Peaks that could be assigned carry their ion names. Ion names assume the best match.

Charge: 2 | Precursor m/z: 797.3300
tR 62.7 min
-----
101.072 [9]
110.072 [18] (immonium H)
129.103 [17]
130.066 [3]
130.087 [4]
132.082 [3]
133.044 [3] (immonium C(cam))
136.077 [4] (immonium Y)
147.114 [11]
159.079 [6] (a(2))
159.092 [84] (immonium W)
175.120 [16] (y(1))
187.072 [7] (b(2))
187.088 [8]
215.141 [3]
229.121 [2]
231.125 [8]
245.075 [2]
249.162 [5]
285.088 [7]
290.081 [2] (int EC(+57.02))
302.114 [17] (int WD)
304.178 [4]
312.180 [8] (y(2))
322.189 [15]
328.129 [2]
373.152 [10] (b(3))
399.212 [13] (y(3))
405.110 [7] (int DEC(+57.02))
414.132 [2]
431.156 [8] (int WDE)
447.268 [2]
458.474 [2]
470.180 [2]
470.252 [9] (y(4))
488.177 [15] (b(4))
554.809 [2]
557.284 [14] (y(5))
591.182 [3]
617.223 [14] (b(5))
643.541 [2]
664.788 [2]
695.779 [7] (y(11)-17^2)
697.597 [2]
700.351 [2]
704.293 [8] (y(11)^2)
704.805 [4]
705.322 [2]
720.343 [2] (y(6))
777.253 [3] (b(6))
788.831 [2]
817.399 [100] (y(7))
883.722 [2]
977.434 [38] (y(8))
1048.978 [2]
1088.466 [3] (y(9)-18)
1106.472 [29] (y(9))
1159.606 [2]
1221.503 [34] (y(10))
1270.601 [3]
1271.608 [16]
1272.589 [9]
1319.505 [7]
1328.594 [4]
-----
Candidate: DAWDEC(+57.02)PYSASHR, 99%
Molecular formula: C67H92N20O24S; Monoisotopic mass: 1592.6314 Da; Mass error: +8.8 ppm; Share of listed intensity explained: 73%; Protein match: Kelch domain-containing protein 7B (KLHDC7B, Q96G42); Location: 471-483; Organism: Homo sapiens; Measured neutral mass: 1592.645 Da; Stretches of unproven order: D1-A2

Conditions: This sample is of Homo sapiens origin. Conditions of this sample: material: cell line. The enzyme used for digestion was trypsin. Fragmentation technique: HCD.